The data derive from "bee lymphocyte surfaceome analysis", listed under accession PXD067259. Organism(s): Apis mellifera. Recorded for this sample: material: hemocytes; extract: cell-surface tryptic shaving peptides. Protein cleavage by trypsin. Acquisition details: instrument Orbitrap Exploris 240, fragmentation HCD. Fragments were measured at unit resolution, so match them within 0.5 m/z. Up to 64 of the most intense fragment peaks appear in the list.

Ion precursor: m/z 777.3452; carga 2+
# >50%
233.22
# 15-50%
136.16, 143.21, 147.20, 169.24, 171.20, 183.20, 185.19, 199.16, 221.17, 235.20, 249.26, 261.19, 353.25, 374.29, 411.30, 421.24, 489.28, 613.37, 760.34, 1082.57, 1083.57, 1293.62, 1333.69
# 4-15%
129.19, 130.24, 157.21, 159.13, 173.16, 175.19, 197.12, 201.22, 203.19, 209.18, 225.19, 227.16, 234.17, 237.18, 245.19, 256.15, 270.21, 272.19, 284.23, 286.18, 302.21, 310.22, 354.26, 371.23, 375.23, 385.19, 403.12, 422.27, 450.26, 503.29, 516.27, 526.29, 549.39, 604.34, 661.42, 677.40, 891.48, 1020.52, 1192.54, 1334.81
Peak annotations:
147.20,y1
310.22,y2
411.30,y3
526.29,y4
613.37,y5
760.34,y6
891.48,y7
1020.52,y8
1192.54,y10
1293.62,y11
261.19,b2
129.19,y1-H2O
516.27,b5-H2O
233.22,a2
136.16,imm Y
Match: IFTGDEMFSDTYK
Probability correct: 0.99
Formula: C70H100N14O24S | Calculated mass: 1552.6756 Da | Precursor error: +0.2 ppm | Cleavages seen: 10 of 12 | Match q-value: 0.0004 | From protein: Translationally-controlled tumor protein homolog (411832, A0A7M7TF95) | Organism: Apis mellifera | Stretches of unproven order: I1-F2, G4-D5